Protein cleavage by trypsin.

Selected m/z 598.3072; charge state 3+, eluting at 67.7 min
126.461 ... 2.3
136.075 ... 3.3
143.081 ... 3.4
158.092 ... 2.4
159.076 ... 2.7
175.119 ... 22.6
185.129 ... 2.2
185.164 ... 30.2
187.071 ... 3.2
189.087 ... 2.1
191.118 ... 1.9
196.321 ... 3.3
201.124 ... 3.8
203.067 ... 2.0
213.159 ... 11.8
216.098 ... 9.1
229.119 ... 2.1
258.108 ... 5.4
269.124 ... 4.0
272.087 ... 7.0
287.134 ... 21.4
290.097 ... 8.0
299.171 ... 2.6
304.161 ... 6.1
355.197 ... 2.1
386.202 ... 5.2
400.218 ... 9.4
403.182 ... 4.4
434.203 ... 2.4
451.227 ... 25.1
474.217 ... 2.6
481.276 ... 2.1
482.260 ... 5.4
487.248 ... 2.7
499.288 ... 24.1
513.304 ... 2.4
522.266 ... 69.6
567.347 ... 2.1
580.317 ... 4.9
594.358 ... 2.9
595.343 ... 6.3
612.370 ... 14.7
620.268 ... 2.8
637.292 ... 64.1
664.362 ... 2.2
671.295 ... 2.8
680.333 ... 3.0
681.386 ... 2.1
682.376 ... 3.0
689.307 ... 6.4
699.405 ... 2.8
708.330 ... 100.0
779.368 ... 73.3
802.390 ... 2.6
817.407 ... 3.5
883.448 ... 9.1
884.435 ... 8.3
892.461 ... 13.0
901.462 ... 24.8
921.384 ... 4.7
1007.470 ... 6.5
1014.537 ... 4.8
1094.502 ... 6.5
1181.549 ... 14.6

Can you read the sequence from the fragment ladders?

With m/z 598.3072 and charge 3+, the precursor has a neutral mass of 1791.900 Da.

y-ion ladder, read starting at the C-terminus, from H2O plus a proton (19.018):
y1 175.119: +156.101 = R
y2 304.161: +129.042 = E
y3 451.227: +147.066 = F
y4 522.266: +71.039 = A
y5 637.292: +115.026 = D
y6 708.330: +71.038 = A
y7 779.368: +71.038 = A
y8 892.461: +113.093 = L/I
y9 1007.470: +115.009 = D
y10 1094.502: +87.032 = S
y11 1181.549: +87.047 = S
Interval from the last y ion to the full peptide (MH+): 611.36 = an open gap

b ladder, read from the N-terminal end, beginning with a proton (1.007):
b2 213.159: +212.152 = perhaps L/I + V (order unknown)
b 499.288: +286.129 = an open gap
b 612.370: +113.082 = L/I
b 699.405: +87.035 = S
b 901.462: +202.057 = perhaps D + S (order unknown)
b 1014.537: +113.075 = L/I

These steps get as far as {212.152}{286.129}LSSDLAADAFER, leaving the gaps open. L is written for L/I.

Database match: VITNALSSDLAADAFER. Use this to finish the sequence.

VI weighs 212.152, for the gap of 212.152.
TNA weighs 286.128, for the gap of 286.129.
The peptide's calculated mass is 1791.900 Da.

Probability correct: 99%
Fragment assignments: 143.081 = internal-AA; 158.092 = y1-NH3; 159.076 = internal-AD-CO; 175.119 = y1; 185.129 = internal-AL; 185.164 = a2; 187.071 = internal-AD; 201.124 = internal-LS; 203.067 = internal-SD; 213.159 = b2; 216.098 = internal-TN; 229.119 = internal-DL; 258.108 = internal-AAD; 272.087 = internal-SSD-H2O; 287.134 = y2-NH3; 290.097 = internal-SSD; 299.171 = internal-NAL; 304.161 = y2; 386.202 = internal-NALS; 400.218 = internal-ITNA; 403.182 = internal-LSSD; 434.203 = y3-NH3; 451.227 = y3; 481.276 = b5-H2O; 482.260 = b5-NH3; 499.288 = b5; 522.266 = y4; 594.358 = b6-H2O; 595.343 = b6-NH3; 612.370 = b6; 620.268 = y5-NH3; 637.292 = y5; 681.386 = b7-H2O; 682.376 = b7-NH3; 699.405 = b7; 708.330 = y6; 779.368 = y7; 883.448 = b9-H2O; 884.435 = b9-NH3; 892.461 = y8; 901.462 = b9; 1007.470 = y9; 1014.537 = b10; 1094.502 = y10; 1181.549 = y11